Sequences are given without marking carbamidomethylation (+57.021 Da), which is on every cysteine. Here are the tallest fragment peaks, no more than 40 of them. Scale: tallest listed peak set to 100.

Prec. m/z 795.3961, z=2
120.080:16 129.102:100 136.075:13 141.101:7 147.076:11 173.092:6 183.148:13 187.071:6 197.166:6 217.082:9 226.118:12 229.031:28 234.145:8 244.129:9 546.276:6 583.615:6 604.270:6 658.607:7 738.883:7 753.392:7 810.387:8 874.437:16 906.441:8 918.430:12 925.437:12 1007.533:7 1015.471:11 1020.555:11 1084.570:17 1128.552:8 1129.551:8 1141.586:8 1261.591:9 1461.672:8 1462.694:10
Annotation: 234.145 [y2 +KS]; 1261.591 [y10]; 1015.471 [b8]; 1128.552 [b9 +L]; 120.080 [F immonium]; 136.075 [Y immonium]; 1129.551 [b9 13C]
Ranking:
1. KTVTDFCYLLDKS (0.90)
Elemental formula: C71H112N16O23S
Monoisotopic mass: 1588.7807 Da
Mass error: -1.9 ppm
Bond coverage: 4 of 12
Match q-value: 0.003
From protein: Protein SCAI (SCAI, Q8N9R8)
Protein's organism: Homo sapiens
Precursor neutral mass: 1588.778 Da
Order not shown by the fragments: K1-V3, T4-Y8, L10-D11, K12-S13

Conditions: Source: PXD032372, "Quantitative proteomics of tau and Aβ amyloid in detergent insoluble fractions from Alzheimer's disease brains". Source species: Homo sapiens. Experimental condition: material: frontal cortex; clinical group: Alzheimer's disease. The protein sample was treated with Lys-N for digestion. Run on Orbitrap Eclipse, fragmented with HCD.